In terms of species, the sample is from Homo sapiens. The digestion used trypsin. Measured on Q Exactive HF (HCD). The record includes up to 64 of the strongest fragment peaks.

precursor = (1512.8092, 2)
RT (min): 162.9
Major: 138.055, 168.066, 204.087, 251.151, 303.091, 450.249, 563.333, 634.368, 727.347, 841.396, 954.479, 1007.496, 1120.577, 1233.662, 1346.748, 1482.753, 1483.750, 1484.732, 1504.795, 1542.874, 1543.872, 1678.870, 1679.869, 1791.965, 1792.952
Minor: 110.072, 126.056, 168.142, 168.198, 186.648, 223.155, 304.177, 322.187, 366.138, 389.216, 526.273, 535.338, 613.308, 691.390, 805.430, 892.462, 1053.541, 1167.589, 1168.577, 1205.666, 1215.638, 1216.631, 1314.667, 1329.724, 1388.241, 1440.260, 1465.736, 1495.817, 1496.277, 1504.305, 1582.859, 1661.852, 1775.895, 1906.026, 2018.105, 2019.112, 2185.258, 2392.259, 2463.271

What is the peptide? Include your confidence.
HIAQLAGNSDLILPVPAFNVINGGSHAGNK
Certainty: 99%
Runners-up: -

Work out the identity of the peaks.
immonium H: 110.07
a2: 223.16
b2: 251.15
b3-H2O: 304.18
b3: 322.19
y4: 389.22
b4: 450.25
y5: 526.27
a5: 535.34
b5: 563.33
y6: 613.31
b6: 634.37
b7: 691.39
y8: 727.35
b8: 805.43
y9: 841.40
b9: 892.46
y10: 954.48
b10: 1007.50
y11: 1053.54
b11: 1120.58
y12: 1167.59
a12: 1205.67
b12-H2O: 1215.64
b12-NH3: 1216.63
b12: 1233.66
y13: 1314.67
b13-NH3: 1329.72
b13: 1346.75
y15-NH3: 1465.74
y15: 1482.75
y15 iso1: 1483.75
prec-NH3++: 1504.31
prec-NH3++ iso1: 1504.80
b15: 1542.87
b15 iso1: 1543.87
y17-NH3: 1661.85
y17: 1678.87
y17 iso1: 1679.87
y18: 1791.97
y20: 2018.11
y20 iso1: 2019.11

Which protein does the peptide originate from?
Gamma-enolase (ENO2, P09104), residues 133 to 162.

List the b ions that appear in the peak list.
b2, b3, b4, b5, b6, b7, b8, b9, b10, b11, b12, b13 and b15.

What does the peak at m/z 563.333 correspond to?
m/z 563.333 corresponds to b5, i.e. the first 5 residues (HIAQL), charge 1+.